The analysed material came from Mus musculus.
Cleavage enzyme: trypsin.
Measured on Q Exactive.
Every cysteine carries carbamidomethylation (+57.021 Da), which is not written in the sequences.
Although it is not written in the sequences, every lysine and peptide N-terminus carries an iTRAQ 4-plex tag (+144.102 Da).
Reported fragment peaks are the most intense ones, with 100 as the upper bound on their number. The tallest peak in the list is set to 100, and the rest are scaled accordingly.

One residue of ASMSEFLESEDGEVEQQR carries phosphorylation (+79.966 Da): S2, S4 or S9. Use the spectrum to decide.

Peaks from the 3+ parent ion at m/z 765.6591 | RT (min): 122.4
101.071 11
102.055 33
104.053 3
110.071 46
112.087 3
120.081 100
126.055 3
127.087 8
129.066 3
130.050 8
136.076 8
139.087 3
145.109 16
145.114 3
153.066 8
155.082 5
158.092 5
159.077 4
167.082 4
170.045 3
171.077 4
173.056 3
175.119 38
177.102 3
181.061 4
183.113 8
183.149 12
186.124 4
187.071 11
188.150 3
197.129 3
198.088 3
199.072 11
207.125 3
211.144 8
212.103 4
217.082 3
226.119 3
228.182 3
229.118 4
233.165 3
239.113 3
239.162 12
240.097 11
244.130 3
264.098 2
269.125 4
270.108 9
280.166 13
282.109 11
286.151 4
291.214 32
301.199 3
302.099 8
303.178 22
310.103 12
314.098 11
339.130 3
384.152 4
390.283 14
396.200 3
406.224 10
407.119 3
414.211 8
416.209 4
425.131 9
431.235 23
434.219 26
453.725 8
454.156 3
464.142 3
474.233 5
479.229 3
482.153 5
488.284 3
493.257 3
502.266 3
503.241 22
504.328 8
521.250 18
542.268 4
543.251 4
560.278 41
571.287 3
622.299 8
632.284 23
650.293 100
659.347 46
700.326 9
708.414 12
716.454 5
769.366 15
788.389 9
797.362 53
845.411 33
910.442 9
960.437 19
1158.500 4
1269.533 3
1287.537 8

Site: S9. Peptide: ASMSEFLES[Phospho]EDGEVEQQR. b4 at 521.250, b5 at 650.293 and b6 at 797.362 will fit S9 but will not fit S4. Ion(s) b3 at 434.219, b5 at 650.293 and b6 at 797.362: match for S9, no match for S2.

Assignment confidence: high, 99%
Ion assignments: 650.293 b5, 120.081 Imm-F, 797.362 b6, 659.347 y5, 560.278 y4, 175.119 y1, 102.055 Imm-E, 845.411 y7, 434.219 b3, 431.235 y3, 632.284 b5-H2O, 503.241 b4-H2O, 303.178 b2, 960.437 y8, 521.250 b4, 145.109 tag ion, 769.366 a6, 187.071 int GE, 101.071 Imm-Q, 199.072 int SE-H2O, 406.224 a3, 788.389 y6, 910.442 b7, 622.299 a5, 1287.537 y11-H3PO4, 302.099 int EDG, 414.211 y3-NH3, 158.092 y1-NH3, 416.209 b3-H2O, 286.151 y2-NH3, 1158.500 y10-H3PO4, 229.118 int EV, 542.268 y4-H2O, 543.251 y4-NH3, 159.077 int GE-CO, 112.087 Imm-R-NH3, 217.082 int SE, 493.257 a4, 173.056 int DG, 188.150 a1, 104.053 Imm-M